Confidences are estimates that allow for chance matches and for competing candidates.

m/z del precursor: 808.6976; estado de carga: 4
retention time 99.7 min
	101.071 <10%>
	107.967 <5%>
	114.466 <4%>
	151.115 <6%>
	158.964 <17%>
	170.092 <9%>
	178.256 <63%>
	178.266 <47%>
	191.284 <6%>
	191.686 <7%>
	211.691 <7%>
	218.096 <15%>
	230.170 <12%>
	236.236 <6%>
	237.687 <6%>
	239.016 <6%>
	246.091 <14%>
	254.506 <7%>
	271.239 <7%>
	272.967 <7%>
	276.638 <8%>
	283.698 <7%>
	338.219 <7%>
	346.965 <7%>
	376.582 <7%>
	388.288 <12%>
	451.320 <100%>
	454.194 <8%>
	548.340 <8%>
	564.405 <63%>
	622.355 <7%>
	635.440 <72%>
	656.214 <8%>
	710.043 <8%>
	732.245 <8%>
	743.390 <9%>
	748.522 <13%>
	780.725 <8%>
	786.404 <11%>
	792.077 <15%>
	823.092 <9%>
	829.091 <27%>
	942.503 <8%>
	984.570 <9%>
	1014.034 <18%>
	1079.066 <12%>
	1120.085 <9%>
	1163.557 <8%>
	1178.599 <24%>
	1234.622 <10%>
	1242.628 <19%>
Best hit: NMEQTIK[+304.2071]DLQHRLDEAEQIALK[+304.2071] (prob. 90%)
Share of listed intensity explained: 46% | Bond coverage: 8 of 21 | Measured neutral mass: 3230.761 Da | Order not fixed by the main ion series: N1-M2, E3-D8, L9-D14, E15-E17
Fragment assignments: 451.320 y1, 564.405 y2, 635.440 y3, 748.522 y4, 984.570 y14(2+), 246.091 b2, 1014.034 b14(2+), 1178.599 b17(2+), 1242.628 b18(2+), 218.096 a2, 548.340 int(K[+304.2071]D), 101.071 Imm-Q

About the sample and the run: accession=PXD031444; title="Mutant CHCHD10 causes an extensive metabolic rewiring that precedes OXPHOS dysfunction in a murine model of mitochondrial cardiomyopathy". The specimen is from Mus musculus. Conditions of this sample: material: heart. The protein sample was treated with trypsin for digestion. How were the spectra acquired? On Orbitrap Fusion Lumos, using HCD.